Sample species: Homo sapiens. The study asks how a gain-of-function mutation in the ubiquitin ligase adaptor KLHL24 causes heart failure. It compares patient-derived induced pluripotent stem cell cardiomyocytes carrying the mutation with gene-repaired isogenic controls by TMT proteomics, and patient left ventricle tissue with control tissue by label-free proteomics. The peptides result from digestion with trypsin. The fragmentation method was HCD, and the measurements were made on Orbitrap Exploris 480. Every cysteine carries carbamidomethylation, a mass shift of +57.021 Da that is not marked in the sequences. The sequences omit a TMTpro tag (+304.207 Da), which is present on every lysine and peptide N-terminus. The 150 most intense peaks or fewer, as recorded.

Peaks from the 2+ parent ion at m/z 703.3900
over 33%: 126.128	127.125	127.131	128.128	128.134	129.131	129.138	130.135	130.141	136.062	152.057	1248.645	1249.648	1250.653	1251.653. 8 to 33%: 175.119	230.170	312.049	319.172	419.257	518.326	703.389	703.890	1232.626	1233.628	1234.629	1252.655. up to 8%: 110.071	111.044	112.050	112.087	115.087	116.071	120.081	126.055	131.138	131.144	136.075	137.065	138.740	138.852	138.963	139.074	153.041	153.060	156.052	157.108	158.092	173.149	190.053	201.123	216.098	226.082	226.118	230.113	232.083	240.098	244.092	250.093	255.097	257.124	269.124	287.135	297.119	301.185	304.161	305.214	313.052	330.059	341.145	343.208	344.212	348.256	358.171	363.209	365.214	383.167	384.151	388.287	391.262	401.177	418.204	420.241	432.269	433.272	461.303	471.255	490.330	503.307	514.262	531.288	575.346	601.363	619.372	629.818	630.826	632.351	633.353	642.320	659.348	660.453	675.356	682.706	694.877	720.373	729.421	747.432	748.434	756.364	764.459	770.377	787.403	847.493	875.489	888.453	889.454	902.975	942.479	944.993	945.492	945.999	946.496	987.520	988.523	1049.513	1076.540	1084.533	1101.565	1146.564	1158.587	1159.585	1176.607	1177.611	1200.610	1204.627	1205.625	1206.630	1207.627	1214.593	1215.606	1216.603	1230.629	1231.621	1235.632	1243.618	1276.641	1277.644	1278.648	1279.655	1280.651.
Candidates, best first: {"NVTQQINER": "99%"}
PTMs: only the fixed ones | Formula: C52[13C]7H101N17[15N]2O20 | Theoretical neutral mass: 1404.7646 Da | Mass error: +0.6 ppm | Bonds covered: 8 of 8 | Taxon: Homo sapiens | Measured neutral mass: 1404.765 Da | Order not fixed by the main ion series: none
Peaks accounted for: imm R-17 = 112.087; reporter ion = 126.128; reporter ion = 127.125; reporter ion = 127.131; reporter ion = 128.128; reporter ion = 128.134; reporter ion = 129.131; reporter ion = 129.138; reporter ion = 130.135; reporter ion = 130.141; reporter ion = 131.138; reporter ion = 131.144; y1-18 = 157.108; y1-17 = 158.092; y1 = 175.119; y2-17 = 287.135; y2 = 304.161; whole tag = 305.214; int(TQQ) = 358.171; a1 = 391.262; y3-17 = 401.177; y3 = 418.204; b1 = 419.257; int(TQQI) = 471.255; a2 = 490.330; y4-17 = 514.262; b2 = 518.326; y4 = 531.288; b3-18 = 601.363; b3 = 619.372; y5-17 = 642.320; y5 = 659.348; p-17^2+ = 694.877; p^2+ = 703.389; p^2+ 13C = 703.890; b4-18 = 729.421; b4 = 747.432; b4 13C = 748.434; y6-17 = 770.377; y6 = 787.403; a5 = 847.493; b5 = 875.489; y7 = 888.453; y7 13C = 889.454; y8 = 987.520; y8 13C = 988.523